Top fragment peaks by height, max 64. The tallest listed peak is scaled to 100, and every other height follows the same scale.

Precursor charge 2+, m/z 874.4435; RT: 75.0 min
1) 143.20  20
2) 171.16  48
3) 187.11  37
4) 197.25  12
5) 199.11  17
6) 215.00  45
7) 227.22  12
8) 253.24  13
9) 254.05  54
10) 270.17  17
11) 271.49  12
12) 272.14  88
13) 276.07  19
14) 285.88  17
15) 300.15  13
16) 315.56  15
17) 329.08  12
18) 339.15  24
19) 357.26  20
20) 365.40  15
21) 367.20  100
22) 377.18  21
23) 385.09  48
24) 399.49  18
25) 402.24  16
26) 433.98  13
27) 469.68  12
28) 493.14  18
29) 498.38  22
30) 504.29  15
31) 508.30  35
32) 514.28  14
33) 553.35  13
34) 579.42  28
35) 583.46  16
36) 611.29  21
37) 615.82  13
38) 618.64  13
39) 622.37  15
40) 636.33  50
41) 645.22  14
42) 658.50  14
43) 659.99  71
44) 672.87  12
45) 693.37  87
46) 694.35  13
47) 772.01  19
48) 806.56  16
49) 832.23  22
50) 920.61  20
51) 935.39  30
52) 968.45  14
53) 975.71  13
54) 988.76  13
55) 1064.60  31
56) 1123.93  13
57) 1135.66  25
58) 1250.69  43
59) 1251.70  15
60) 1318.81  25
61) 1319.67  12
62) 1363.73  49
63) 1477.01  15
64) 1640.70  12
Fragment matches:
a2	143.20
b2	171.16
b3-18	254.05
b3	272.14
y2	276.07
a4	357.26
b4-18	367.20
y3	377.18
b4	385.09
b5	498.38
y4	508.30
y5	579.42
y6	636.33
y7	693.37
y7 M+1	694.35
y8	806.56
y9	935.39
y10	1064.60
y11	1135.66
y12	1250.69
y12 M+1	1251.70
y13	1363.73
y14	1477.01
First choice: AVTIIDAEELGGAMTEK
Confidence: confident
Formula: C74H126N18O28S; Calculated monoisotopic mass: 1746.8710 Da; Precursor error: +0.8 ppm; Intensity explained: 55%; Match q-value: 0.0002; Neutral mass: 1746.872 Da; Residues whose order the peaks leave open: A1-V2, E16-K17

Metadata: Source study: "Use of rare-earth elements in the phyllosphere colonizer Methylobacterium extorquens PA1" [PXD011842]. Taxonomy: Methylorubrum extorquens PA1. The sample: strain: PA1; material: bacterial cells. Protease: trypsin. For these measurements the instrument was Orbitrap Fusion and fragmentation was done by HCD. Fragment masses are of low resolution, good to about 0.5 m/z.